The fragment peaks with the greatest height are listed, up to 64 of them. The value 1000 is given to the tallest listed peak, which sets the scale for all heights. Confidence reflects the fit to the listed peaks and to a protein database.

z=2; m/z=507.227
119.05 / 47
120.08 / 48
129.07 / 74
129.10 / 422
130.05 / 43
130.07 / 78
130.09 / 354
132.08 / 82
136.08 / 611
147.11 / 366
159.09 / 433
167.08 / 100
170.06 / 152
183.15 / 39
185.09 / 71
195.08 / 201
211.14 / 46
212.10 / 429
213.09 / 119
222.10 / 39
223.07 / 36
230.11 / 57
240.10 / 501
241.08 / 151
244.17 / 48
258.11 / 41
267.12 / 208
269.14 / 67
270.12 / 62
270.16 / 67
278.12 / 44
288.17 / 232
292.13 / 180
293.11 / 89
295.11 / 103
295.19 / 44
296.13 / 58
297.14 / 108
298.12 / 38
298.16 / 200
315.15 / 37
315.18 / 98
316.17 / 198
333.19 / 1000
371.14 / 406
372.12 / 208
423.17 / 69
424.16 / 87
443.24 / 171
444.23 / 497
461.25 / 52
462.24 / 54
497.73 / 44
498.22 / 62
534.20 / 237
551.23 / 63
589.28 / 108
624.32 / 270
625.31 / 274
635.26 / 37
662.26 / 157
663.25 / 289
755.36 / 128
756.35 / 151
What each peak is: 147.11 (y1), 333.19 (y2), 462.24 (y3), 625.31 (y4), 756.35 (y5), 258.11 (b2), 129.10 (y1-H2O), 130.09 (y1-NH3), 315.18 (y2-H2O), 316.17 (y2-NH3), 444.23 (y3-H2O), 240.10 (b2-H2O), 241.08 (b2-NH3), 371.14 (b3-H2O), 372.12 (b3-NH3), 534.20 (b4-H2O), 663.25 (b5-H2O), 230.11 (a2), 498.22 (precursor-H2O++), 267.12 (internal-MY-CO), 295.11 (internal-MY), 424.16 (internal-EMY), 136.08 (immonium Y), 159.09 (immonium W)
Assignment: QEMYQ(deam)WK
Certainty: 0.65
Lower-ranked matches: QEMYQWK picked at isotope +1 (confidence 0.35)
Protein: Polyunsaturated fatty acid lipoxygenase ALOX15B (ALOX15B, O15296)
Residues: 146-152
Precursor neutral mass: 1012.439 Da

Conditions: The biological source of the sample is Homo sapiens. The digest was prepared with trypsin. The fragments were produced by HCD.